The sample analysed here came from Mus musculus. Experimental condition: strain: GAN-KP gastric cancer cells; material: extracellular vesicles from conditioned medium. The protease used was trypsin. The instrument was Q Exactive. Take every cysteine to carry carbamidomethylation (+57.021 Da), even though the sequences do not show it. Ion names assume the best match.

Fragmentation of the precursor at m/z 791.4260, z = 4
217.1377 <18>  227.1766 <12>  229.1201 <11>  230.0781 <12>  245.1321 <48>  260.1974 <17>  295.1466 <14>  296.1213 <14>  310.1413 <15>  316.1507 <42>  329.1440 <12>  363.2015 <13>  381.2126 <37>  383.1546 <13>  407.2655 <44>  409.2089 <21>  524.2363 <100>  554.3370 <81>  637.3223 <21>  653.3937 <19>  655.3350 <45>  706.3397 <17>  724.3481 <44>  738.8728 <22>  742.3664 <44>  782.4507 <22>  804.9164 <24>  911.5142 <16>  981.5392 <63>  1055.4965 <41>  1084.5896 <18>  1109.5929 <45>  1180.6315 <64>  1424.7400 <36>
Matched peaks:
mz,ion
260.1974,y(2)
407.2655,y(3)
554.3370,y(4)
653.3937,y(5)
782.4507,y(6)
981.5392,y(8)
1109.5929,y(9)
1180.6315,y(10)
1424.7400,y(12)
655.3350,b(6)
742.3664,b(7)
1055.4965,b(10)
310.1413,b(3)-18
409.2089,b(4)-18
524.2363,b(5)-18
637.3223,b(6)-18
724.3481,b(7)-18
217.1377,int. IM-28
227.1766,int. LI
229.1201,int. DI
245.1321,int. IM
295.1466,int. FF
316.1507,int. TVD
329.1440,int. AQE
Leading candidate: EPTVDISPDTVGTLSLIMLAQAQEVFFLK
Probability correct: 0.90
Next best: none found
Modifications: none | Molecular formula: C144H232N32O45S | Calculated monoisotopic mass: 3161.6570 Da | Precursor mass error: +5.7 ppm | Bond coverage: 12 of 28 | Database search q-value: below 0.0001 | Observed mass: 3161.675 Da | Order not shown by the fragments: E1-I6, P8-T10, V11-I17, M18-L19, A22-Q23, L28-K29